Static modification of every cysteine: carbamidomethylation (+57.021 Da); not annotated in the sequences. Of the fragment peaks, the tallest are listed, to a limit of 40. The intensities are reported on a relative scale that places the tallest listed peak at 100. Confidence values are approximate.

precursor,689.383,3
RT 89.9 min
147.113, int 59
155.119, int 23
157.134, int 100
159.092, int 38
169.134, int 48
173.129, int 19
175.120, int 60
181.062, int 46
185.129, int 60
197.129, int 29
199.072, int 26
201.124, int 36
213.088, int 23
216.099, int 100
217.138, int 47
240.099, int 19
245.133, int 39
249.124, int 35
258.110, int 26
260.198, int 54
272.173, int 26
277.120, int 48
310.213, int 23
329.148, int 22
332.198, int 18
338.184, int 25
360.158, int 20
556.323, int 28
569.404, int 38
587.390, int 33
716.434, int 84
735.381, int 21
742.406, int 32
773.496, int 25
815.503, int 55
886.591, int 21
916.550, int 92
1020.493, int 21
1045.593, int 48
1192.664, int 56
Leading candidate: SQQEALSVAHEIGFPVIIK (0.90)
PTMs: none
Chemical formula: C94H152N24O28
Explained intensity: 19%
Backbone bonds with an ion: 5 of 18
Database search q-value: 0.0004
From protein: Biotin carboxylase (accC, Q1Q0S1)
Organism: Kuenenia stuttgartiensis
Annotated peaks:
147.113: y1+
199.072: b2-NH3+
216.099: b2+
260.198: y2+
569.404: y5+
773.496: y7+

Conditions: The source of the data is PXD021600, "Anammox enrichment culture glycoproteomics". The study covers Candidatus Kuenenia stuttgartensis and Candidatus Brocadia sapporoensis. Sample conditions: material: enrichment culture biomass. The digestion used trypsin. Measured on Q Exactive (HCD).